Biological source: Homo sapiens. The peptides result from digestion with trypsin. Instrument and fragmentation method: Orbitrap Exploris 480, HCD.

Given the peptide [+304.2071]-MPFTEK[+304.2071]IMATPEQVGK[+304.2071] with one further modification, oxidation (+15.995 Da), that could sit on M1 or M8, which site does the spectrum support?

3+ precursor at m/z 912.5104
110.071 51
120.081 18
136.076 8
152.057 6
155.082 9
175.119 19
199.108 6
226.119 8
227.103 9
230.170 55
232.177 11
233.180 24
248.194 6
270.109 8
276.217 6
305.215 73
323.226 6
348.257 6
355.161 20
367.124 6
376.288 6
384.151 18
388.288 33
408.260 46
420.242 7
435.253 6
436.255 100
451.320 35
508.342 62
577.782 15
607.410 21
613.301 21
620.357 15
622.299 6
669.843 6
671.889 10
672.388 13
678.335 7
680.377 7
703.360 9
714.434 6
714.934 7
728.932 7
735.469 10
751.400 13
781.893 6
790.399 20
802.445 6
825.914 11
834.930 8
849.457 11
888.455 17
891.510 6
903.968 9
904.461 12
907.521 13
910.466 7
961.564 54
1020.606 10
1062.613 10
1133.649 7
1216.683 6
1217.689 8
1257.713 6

Evidence: b1 at 436.255, b6++ at 671.889 and b5 at 910.466. Fits M8. Does not fit M1. The answer is M8, corresponding to [+304.2071]-MPFTEK[+304.2071]IM[+15.9949]ATPEQVGK[+304.2071].

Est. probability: 99%
Ion assignments: 120.081 F immonium; 305.215 intact tag; 355.161 internal PEQ; 408.260 a1; 436.255 b1; 451.320 y1; 508.342 y2; 607.410 y3; 671.889 b6++; 672.388 b6++ iso1; 680.377 b3; 735.469 y4; 907.521 internal PFTEK[+304.2071]; 910.466 b5; 961.564 y6; 1020.606 internal PFTEK[+304.2071]I; 1062.613 y7; 1133.649 y8; 1216.683 y9-CH4SO; 1217.689 y9-CH4SO iso1